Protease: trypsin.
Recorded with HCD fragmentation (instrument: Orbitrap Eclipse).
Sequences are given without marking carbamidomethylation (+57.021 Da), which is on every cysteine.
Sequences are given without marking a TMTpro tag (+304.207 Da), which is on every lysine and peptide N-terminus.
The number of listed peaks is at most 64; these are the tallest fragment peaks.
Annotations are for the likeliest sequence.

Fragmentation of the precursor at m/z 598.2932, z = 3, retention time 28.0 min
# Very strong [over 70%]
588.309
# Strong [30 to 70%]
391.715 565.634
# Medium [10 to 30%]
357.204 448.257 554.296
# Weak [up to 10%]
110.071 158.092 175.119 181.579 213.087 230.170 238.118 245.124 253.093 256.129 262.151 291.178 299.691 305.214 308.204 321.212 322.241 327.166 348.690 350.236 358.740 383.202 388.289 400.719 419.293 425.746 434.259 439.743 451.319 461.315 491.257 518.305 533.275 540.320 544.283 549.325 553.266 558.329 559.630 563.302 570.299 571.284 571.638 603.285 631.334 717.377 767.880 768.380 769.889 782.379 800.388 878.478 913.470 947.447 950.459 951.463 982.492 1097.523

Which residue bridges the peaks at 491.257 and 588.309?
gap=97.052; residue=proline (P); residue mass=97.053

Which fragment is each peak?
588.309 = y6, 565.634 = precursor-H3PO4 3+, 391.715 = b4-H3PO4 2+, 554.296 = b7-H3PO4 2+, 357.204 = b3 2+, 448.257 = b5-H3PO4 2+, 175.119 = y1, 800.388 = y8, 570.299 = y6-H2O, 982.492 = y10-H3PO4, 305.214 = tag ion, 603.285 = b7 2+, 110.071 = immonium H, 571.284 = y6-NH3, 461.315 = b1, 158.092 = y1-NH3, 299.691 = b2 2+, 491.257 = y5, 913.470 = y9, 348.690 = b3-NH3 2+, 256.129 = internal-PGT, 213.087 = internal-PD, 291.178 = b2-NH3 2+, 782.379 = y8-H2O, 253.093 = internal-HD, 245.124 = y2-NH3, 631.334 = b9-H3PO4 2+, 1097.523 = y11-H3PO4, 238.118 = internal-PGT-H2O, 717.377 = b11-H3PO4 2+, 327.166 = internal-PGTA, 262.151 = y2

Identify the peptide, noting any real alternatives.
* RHDS(ph)LPDPGTASR | 99%